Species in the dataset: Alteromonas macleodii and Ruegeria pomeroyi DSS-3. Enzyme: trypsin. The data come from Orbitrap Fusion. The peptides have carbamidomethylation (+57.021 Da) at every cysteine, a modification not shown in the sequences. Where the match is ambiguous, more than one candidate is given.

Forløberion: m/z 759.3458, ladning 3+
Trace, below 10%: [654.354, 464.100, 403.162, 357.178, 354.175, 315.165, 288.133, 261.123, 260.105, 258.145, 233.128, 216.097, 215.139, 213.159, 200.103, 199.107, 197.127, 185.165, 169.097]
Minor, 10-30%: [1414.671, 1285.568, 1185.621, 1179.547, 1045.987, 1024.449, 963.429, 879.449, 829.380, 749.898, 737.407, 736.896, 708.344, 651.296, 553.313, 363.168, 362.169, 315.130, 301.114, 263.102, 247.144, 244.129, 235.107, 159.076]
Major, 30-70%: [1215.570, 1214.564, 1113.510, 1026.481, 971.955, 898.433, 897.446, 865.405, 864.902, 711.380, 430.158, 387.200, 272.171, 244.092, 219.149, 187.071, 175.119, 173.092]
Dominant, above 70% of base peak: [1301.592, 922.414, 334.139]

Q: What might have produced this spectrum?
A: ADFVDANELSTSEGEGTSYRK
Confidence in the match: 99%

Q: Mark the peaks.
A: 159.076: a2+, 187.071: b2+, 216.097: internal NE-CO, 219.149: internal FV-CO, 235.107: internal DF-CO, 244.092: internal NE, 247.144: internal FV, 263.102: internal DF, 301.114: internal DAN, 315.130: internal ANE, 334.139: b3+, 357.178: internal NEL, 362.169: internal DFV, 430.158: internal DANE, 553.313: y4+, 651.296: y12++, 654.354: y5+, 711.380: y6+, 829.380: y15++, 864.902: y16++, 865.405: y16++ iso1, 897.446: y8+, 922.414: y17++, 963.429: y18-NH3++, 971.955: y18++, 1026.481: y9+, 1113.510: y10+, 1214.564: y11+, 1215.570: y11+ iso1, 1301.592: y12+, 1414.671: y13+

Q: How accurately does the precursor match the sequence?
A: Theoretical m/z 759.3486; mass error -3.7 ppm.

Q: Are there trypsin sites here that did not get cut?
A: 1 (after R20).